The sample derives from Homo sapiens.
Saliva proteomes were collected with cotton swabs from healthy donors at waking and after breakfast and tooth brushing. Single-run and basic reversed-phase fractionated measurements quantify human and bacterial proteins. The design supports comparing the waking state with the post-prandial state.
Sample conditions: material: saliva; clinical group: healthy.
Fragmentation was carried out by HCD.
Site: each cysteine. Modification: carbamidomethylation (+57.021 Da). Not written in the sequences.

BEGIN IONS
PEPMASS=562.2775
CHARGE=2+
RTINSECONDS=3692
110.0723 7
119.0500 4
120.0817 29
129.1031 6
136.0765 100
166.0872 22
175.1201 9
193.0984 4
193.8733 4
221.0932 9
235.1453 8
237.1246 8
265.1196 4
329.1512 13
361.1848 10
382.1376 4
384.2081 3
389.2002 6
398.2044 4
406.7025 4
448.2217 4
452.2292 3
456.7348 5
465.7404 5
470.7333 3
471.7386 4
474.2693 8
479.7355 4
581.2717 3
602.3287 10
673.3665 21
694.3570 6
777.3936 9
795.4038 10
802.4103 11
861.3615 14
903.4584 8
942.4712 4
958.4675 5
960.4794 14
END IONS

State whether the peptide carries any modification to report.
None.

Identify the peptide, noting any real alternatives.
YGTEAQIGER
P(correct): 99%
Alternative assignments: none found

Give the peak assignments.
imm Y 136.0765
y6 673.3665
y9 960.4794
y7 802.4103
y5 602.3287
y3 361.1848
y1 175.1201
b2 221.0932
y4 474.2693
y8 903.4584
a2 193.0984
y9-H2O 942.4712
y9-H2O(2+) 471.7386
y8(2+) 452.2292

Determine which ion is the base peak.
m/z 136.0765 represents imm Y, namely the immonium ion of tyrosine.

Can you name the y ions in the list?
y1, y3, y4, y5, y6, y7, y8 and y9.

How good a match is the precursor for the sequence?
That is an error of +8.8 ppm, since the calculated m/z is 562.2726.